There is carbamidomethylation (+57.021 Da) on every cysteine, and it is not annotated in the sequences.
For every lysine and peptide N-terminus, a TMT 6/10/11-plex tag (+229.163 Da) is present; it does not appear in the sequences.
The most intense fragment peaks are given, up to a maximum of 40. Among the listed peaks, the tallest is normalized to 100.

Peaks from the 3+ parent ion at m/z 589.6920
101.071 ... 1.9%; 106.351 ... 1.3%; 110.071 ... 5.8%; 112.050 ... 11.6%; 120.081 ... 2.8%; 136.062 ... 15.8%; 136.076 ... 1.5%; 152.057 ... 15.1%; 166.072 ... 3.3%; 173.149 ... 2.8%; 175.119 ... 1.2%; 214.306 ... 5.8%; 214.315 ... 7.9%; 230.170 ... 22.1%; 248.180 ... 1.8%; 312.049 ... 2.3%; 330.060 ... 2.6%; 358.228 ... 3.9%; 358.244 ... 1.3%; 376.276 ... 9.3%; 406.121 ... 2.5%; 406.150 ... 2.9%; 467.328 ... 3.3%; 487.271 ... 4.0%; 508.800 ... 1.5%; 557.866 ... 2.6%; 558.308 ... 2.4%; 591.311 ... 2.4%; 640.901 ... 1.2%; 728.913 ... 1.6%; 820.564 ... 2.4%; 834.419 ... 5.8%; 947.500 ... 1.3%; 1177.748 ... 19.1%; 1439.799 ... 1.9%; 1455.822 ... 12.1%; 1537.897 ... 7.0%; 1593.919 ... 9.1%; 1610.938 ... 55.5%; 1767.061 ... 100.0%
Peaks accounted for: 101.071 (Q immonium), 120.081 (F immonium), 230.170 (intact tag), 358.228 (b1), 376.276 (y1), 467.328 (y4²⁺), 487.271 (b2), 558.308 (b3), 640.901 (y7²⁺), 820.564 (y3), 834.419 (b5), 947.500 (b6), 1767.061 (prec)
Leading candidate: QEAFEISKK
Probability correct: 90%
Chemical formula: C72[13C]12H138N15[15N]3O22
Calculated monoisotopic mass: 1766.0547 Da
Backbone bonds with an ion: 6 of 8
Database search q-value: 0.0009
Neutral mass: 1766.054 Da
Order taken from the database: F4-E5, S7-K8

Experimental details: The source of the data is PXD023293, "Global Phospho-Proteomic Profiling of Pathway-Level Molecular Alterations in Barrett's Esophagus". The sample under study is from Homo sapiens. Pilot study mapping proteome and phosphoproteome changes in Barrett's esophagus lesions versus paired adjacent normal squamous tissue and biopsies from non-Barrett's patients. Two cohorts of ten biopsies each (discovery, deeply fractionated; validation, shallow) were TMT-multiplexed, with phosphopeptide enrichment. Conditions of this sample: material: esophageal biopsy; multiplexed: Barrett's esophagus, paired adjacent normal and non-Barrett's control biopsies. Proteins were proteolysed with trypsin. MS instrument: Q Exactive HF-X. Multiply charged fragments may be listed at their singly charged m/z, since the data were charge-deconvoluted.